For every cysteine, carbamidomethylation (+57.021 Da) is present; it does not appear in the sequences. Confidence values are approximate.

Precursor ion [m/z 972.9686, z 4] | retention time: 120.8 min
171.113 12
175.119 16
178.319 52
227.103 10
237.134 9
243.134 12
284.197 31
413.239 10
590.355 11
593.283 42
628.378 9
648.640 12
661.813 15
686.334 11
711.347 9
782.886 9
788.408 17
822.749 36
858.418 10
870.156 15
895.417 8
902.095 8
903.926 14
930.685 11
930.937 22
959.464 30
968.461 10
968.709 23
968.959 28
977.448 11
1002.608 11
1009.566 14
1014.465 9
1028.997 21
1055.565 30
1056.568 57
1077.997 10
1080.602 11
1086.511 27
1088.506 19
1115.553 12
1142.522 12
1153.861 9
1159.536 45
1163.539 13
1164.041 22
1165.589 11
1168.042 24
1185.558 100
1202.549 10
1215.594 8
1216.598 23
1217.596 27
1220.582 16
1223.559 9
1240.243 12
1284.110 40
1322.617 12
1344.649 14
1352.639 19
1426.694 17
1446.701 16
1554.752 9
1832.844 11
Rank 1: GLLEPTRLEAGCEQYDLHQDLQHPETFYMLER (confidence 99%)
Formula: C170H258N46O55S2
Calculated mass: 3887.8247 Da
Mass error: +5.3 ppm
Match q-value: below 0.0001
Observed mass: 3887.845 Da
Fragment ions:
171.113 12 b2
175.119 16 y1
178.319 52 n/a
227.103 10 internal EP
237.134 9 n/a
243.134 12 internal LE
284.197 31 b3
413.239 10 b4
590.355 11 n/a
593.283 42 y9 2+
628.378 9 n/a
648.640 12 y15 3+
661.813 15 y10 2+
686.334 11 y16 3+
711.347 9 y5
782.886 9 n/a
788.408 17 n/a
822.749 36 n/a
858.418 10 y6
870.156 15 n/a
895.417 8 y14-NH3 2+
902.095 8 b23 3+
903.926 14 y14 2+
930.685 11 n/a
930.937 22 n/a
959.464 30 y7
968.461 10 p-H2O 4+
968.709 23 p-NH3 4+
968.959 28 p-NH3 4+ M+1
977.448 11 n/a
1002.608 11 n/a
1009.566 14 b9
1014.465 9 n/a
1028.997 21 y16 2+
1055.565 30 n/a
1056.568 57 n/a
1077.997 10 y17-NH3 2+
1080.602 11 b10
1086.511 27 y17 2+
1088.506 19 y8
1115.553 12 n/a
1142.522 12 n/a
1153.861 9 n/a
1159.536 45 y28 3+
1163.539 13 b20 2+
1164.041 22 b20 2+ M+1
1165.589 11 n/a
1168.042 24 y18 2+
1185.558 100 y9
1202.549 10 y29 3+
1215.594 8 n/a
1216.598 23 n/a
1217.596 27 n/a
1220.582 16 n/a
1223.559 9 y19-NH3 2+
1240.243 12 y30 3+
1284.110 40 b22 2+
1322.617 12 y10
1344.649 14 n/a
1352.639 19 b23 2+
1426.694 17 b13
1446.701 16 n/a
1554.752 9 b14
1832.844 11 b16

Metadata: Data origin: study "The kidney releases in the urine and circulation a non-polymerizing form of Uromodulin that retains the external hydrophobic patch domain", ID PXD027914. Immunoprecipitation with anti-THP+EHP antibody; urea denaturation, TCEP reduction, chloroacetamide alkylation, PNGase F deglycosylation, trypsin/LysC or chymotrypsin digestion, C18 cleanup; Orbitrap Fusion Lumos (CID or EThcD) or Exploris 480 with FAIMS. Sample details: organism: Homo sapiens; method: Orbitrap Fusion Lumos, trypsin digest, EThcD. The proteins had been digested by trypsin. Peptides were fragmented with HCD.